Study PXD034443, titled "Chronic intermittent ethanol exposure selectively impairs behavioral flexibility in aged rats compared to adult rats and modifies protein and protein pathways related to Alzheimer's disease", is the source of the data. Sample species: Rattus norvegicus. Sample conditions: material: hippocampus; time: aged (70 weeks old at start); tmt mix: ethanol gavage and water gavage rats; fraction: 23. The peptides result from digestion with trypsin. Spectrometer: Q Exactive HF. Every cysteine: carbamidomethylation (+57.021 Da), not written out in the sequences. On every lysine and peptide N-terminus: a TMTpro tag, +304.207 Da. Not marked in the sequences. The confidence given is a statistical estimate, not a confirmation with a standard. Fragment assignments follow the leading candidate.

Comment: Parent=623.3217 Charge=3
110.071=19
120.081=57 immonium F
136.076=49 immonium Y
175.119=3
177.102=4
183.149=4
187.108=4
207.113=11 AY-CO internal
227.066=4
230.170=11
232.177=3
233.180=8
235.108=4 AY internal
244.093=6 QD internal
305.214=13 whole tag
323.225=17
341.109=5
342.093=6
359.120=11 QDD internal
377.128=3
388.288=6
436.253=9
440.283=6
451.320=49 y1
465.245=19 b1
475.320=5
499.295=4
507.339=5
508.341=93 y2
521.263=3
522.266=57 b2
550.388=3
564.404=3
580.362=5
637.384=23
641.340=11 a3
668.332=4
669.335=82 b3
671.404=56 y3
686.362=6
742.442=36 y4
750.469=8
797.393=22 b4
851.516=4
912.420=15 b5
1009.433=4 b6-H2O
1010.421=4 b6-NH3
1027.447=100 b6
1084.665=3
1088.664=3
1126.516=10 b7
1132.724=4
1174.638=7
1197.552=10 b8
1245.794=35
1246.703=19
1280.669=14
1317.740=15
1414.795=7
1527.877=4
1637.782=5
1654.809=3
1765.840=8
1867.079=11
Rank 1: CGFQDDVAYGK
Estimated confidence: very strong
Elemental formula: C70[13C]14H128N16[15N]4O25S
Precursor error: +0.1 ppm
Matched intensity: 69%
Bonds covered: 10 of 10
From protein: Unconventional myosin-Id (Myo1d, Q63357)
Position in protein: 666-676
Neutral mass: 1866.943 Da
Order not fixed by the main ion series: none